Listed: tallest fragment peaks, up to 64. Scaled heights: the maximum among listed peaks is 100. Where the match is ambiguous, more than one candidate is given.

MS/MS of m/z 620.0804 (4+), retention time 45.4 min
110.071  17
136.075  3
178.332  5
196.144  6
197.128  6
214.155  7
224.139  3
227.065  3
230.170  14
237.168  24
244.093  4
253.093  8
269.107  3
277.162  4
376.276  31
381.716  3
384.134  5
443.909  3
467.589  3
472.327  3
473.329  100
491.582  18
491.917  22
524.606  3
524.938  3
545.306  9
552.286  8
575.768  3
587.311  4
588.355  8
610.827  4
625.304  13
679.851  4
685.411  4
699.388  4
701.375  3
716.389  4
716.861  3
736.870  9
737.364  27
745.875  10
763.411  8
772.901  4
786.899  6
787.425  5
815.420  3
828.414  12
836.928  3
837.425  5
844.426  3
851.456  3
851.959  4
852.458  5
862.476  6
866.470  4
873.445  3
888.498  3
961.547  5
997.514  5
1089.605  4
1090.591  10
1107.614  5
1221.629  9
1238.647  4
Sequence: QLVARPDVVEMHDVTAQDPK[TMT6plex]
Estimated confidence: 90%
Alternatives: none in contention
Formula: C104[13C]4H178N29[15N]O34S
Monoisotopic mass: 2476.2947 Da
Precursor mass error: -0.9 ppm
Bonds covered: 7 of 19
Species: Homo sapiens
Order taken from the database: Q1-E10, H12-D13, T15-Q17
Marked peaks: 110.071: imm. H, 214.155: a2, 224.139: b2-H2O, 230.170: cleaved tag, 237.168: y2++, 244.093: int. QD, 253.093: int. HD, 269.107: int. MH, 376.276: y1, 381.716: b7-H2O++, 384.134: int. MHD, 473.329: y2, 545.306: b10-H2O++, 588.355: y3, 610.827: b11-H2O++, 679.851: b12-NH3++, 699.388: y4-NH3, 736.870: b13-H2O++, 737.364: b13-NH3++, 745.875: b13++, 763.411: b7-NH3, 786.899: b14-NH3++, 836.928: b15-H2O++, 837.425: b15-NH3++, 862.476: b8-NH3, 888.498: y6, 961.547: b9-NH3, 1089.605: b10-H2O, 1090.591: b10-NH3, 1107.614: b10, 1221.629: b11-NH3, 1238.647: b11

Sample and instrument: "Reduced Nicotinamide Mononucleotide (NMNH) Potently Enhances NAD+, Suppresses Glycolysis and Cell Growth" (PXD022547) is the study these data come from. Derived from Homo sapiens. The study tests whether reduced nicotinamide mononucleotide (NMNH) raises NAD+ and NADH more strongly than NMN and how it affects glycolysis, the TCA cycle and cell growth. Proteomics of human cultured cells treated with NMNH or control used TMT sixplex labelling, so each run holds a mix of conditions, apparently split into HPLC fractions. Recorded for this sample: material: cultured cells. Protease used: trypsin. Which instrument and fragmentation? Orbitrap Fusion Lumos and HCD.